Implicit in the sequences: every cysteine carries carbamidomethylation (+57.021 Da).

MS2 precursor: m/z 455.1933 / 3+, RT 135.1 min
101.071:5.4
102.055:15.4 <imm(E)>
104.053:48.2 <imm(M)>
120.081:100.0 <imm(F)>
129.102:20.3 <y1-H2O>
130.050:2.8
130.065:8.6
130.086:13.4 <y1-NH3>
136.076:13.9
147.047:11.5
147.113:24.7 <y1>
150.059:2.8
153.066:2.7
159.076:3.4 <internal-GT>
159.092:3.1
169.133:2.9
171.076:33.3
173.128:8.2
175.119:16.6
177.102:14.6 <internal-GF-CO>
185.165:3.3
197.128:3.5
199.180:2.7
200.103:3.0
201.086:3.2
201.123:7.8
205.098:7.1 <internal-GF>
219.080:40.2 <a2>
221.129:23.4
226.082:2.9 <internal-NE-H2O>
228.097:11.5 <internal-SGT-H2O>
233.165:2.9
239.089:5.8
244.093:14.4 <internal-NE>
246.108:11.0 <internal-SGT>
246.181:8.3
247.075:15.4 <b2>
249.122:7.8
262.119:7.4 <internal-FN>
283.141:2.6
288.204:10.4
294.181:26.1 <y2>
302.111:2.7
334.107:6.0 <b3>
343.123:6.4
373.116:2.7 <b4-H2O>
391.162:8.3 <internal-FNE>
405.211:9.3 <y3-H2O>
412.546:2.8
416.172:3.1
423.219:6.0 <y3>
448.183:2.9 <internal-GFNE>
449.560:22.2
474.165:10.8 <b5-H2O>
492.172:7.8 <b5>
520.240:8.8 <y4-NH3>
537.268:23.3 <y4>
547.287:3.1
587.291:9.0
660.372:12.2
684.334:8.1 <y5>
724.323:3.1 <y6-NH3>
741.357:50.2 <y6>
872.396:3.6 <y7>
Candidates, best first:
- DMSGTMGFNEFK - 99%
Formula: C58H86N14O20S2
Theoretical neutral mass: 1362.5584 Da
Mass error: -0.3 ppm
Matched intensity: 67%
From protein: Sorcin (SRI, P30626)
Measured neutral mass: 1362.558 Da
Residues the ladder does not order: D1-M2, G4-T5

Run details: The sample was taken from Homo sapiens. Sample conditions: material: colorectal tissue, microdissected cells (FFPE); clinical group: cancer. Proteolysis: trypsin. Fragmentation: HCD.